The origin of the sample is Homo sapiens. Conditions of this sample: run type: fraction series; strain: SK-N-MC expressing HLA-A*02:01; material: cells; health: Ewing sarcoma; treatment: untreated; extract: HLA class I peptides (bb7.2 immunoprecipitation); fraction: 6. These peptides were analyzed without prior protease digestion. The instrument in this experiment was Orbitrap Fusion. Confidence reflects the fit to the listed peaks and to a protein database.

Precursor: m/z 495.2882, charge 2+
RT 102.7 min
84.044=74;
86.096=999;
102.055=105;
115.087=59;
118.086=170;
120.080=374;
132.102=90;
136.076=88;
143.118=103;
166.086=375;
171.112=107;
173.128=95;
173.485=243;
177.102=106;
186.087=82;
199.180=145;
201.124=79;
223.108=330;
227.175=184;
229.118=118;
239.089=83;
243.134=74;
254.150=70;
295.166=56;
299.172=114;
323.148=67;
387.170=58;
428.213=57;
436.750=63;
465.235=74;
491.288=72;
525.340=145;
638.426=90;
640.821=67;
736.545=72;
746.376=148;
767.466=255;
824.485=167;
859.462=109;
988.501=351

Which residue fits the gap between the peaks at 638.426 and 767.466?
The step is 129.040; glutamate (E) has residue mass 129.043 and matches it.

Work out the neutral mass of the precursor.
It is 988.562 Da, since (m/z − 1.00728) × 2 gives that value.

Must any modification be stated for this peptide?
Nope.

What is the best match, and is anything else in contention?
LLIGQLEGF
How sure: very high, 98%

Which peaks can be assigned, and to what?
imm. L/I at 86.096; y1 at 166.086; imm. F at 120.080; y2 at 223.108; b7 at 767.466; b2 at 227.175; b8 at 824.485; y7-NH3 at 746.376; a2 at 199.180; b5 at 525.340; internal IGQ at 299.172; y8-NH3 at 859.462; internal IG at 171.112; imm. E at 102.055; internal IG-CO at 143.118; b6 at 638.426; internal GQ at 186.087; imm. E-H2O at 84.044; internal LE at 243.134; y4 at 465.235; internal GQLE at 428.213

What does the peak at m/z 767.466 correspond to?
You are looking at b7 at m/z 767.466, which corresponds to the first 7 residues (LLIGQLE), charge 1+.

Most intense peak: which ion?
m/z 86.096 is imm. L/I: the immonium ion of leucine or isoleucine.

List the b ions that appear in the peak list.
b2, b5, b6, b7 and b8.

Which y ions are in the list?
y1, y2 and y4.